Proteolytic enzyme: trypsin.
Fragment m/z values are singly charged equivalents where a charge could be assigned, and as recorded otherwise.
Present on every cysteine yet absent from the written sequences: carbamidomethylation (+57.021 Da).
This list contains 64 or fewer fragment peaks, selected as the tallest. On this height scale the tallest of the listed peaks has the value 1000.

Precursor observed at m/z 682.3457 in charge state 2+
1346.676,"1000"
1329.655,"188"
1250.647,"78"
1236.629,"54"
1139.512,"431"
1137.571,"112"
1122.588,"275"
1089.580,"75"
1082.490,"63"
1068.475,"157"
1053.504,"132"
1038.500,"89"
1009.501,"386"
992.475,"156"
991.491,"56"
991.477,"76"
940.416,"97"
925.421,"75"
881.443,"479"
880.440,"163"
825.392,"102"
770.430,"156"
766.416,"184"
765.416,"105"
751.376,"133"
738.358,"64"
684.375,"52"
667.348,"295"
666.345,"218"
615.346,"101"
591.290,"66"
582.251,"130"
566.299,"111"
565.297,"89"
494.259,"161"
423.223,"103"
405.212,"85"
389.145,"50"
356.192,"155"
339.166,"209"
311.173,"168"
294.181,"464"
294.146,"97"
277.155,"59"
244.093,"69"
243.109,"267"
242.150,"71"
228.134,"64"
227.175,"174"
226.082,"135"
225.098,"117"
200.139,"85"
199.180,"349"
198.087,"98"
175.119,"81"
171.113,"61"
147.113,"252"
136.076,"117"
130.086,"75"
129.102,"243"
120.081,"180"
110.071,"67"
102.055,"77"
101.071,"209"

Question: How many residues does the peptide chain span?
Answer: The peptide has 12 residues.

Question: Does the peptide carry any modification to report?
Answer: No, none to report.

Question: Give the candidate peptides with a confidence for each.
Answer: QNLQDVTAAEFK
Match probability: 99%

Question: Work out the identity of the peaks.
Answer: {"a1": 101.07, "immonium E": 102.06, "immonium F": 120.08, "y1-H2O": 129.10, "y1-NH3": 130.09, "y1": 147.11, "b2-H2O": 225.10, "b2-NH3": 226.08, "b2": 243.11, "y2-NH3": 277.16, "y2": 294.18, "b3-NH3": 339.17, "b3": 356.19, "y3-H2O": 405.21, "y3": 423.22, "y4": 494.26, "y5": 565.30, "b5-NH3": 582.25, "y6": 666.35, "y7": 765.42, "y8": 880.44, "y9-NH3": 991.48}

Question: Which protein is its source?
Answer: Apoptosis inhibitor 5-like (LOC104234108, A0A1U7X184, Nicotiana sylvestris), residues 200 to 211 (not unique: other genes encoding it, 2).